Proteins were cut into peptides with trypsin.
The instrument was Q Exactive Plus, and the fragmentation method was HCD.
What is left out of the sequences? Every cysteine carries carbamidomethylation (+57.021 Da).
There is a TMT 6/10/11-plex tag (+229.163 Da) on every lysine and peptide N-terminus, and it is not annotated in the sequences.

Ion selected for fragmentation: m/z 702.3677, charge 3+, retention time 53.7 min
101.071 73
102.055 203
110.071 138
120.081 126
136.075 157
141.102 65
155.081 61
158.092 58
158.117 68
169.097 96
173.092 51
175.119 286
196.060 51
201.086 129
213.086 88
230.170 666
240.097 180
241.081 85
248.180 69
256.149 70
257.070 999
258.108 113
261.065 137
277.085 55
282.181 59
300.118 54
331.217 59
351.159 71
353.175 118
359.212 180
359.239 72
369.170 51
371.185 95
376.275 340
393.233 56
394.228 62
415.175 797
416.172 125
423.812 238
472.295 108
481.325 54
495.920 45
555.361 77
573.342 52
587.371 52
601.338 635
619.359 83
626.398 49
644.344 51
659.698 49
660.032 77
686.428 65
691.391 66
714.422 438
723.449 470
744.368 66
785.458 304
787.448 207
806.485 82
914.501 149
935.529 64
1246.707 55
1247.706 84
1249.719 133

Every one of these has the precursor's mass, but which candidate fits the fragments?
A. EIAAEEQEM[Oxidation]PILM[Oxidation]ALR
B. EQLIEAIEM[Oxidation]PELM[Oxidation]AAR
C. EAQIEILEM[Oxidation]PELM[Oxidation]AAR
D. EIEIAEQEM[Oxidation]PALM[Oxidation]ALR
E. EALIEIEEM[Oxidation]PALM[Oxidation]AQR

D; EIEIAEQEM[Oxidation]PALM[Oxidation]ALR. Counting the matched b and y ions gives 5 for A, 2 for B, 2 for C, 11 for D and 3 for E.

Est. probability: 0.90
Explained peaks: 101.071 -> Q immonium, 102.055 -> E immonium, 158.092 -> y1-17, 175.119 -> y1, 230.170 -> tag ion, 282.181 -> PAL internal, 331.217 -> a1, 359.212 -> b1, 359.239 -> y3, 394.228 -> y7^2+, 472.295 -> b2, 555.361 -> y5-64, 573.342 -> a3, 601.338 -> b3, 619.359 -> y5, 626.398 -> y6-64, 686.428 -> a4, 714.422 -> b4, 723.449 -> y7-64, 744.368 -> y13-17^2+, 785.458 -> b5, 787.448 -> y7, 914.501 -> b6